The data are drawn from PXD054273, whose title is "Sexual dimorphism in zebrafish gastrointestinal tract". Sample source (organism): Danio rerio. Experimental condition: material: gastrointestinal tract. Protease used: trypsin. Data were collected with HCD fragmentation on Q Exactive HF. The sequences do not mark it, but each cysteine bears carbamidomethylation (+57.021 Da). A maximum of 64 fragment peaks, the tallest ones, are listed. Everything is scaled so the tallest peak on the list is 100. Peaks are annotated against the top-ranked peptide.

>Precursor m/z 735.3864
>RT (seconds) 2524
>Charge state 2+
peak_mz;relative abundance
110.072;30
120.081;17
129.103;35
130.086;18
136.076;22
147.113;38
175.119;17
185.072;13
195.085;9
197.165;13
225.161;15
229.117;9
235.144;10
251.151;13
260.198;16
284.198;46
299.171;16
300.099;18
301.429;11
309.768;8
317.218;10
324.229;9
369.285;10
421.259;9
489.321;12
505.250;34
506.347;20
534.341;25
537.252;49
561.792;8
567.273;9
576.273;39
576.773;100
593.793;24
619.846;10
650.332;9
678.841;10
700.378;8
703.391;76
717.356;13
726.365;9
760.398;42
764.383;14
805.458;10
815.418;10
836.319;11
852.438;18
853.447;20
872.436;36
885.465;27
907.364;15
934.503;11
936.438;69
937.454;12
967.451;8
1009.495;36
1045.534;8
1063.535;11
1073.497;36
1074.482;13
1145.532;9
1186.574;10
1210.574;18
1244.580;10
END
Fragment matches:
mz,ion
147.11,y(1)+ +K
260.20,y(2)+ +L
764.38,y(6)+
936.44,y(8)+ +GD
1073.50,y(9)+ +H
537.25,y(9)++
1186.57,y(10)+ +L
593.79,y(10)++
650.33,y(11)++ +I
678.84,y(12)++ +G
284.20,b(3)+ +IGI
534.34,b(5)+ +LH
805.46,b(8)+ +GDV
934.50,b(9)+ +E
1063.54,b(10)+ +E
1210.57,b(11)+ +M[+15.9949]
129.10,y(1)-H2O+
130.09,y(1)-NH3+
815.42,y(7)-CH4SO+
872.44,y(8)-CH4SO+
1009.50,y(9)-CH4SO+
505.25,y(9)-CH4SO++
561.79,y(10)-CH4SO++
1045.53,b(10)-H2O+
506.35,a(5)+
703.39,parent-CH4SO++
421.26,internal GILH
110.07,Imm-H
Match: IGILHGDVEEM[+15.9949]LK
Estimated confidence: 0.99
Modified residues: oxidation on M11
Calculated mass: 1468.7596 Da
Matched intensity: 54%
Backbone bonds with an ion: 11 of 12
Source protein: Xaa-Pro dipeptidase (pepd, Q7SXT5)
Neutral mass: 1468.758 Da
Residues the ladder does not order: G6-D7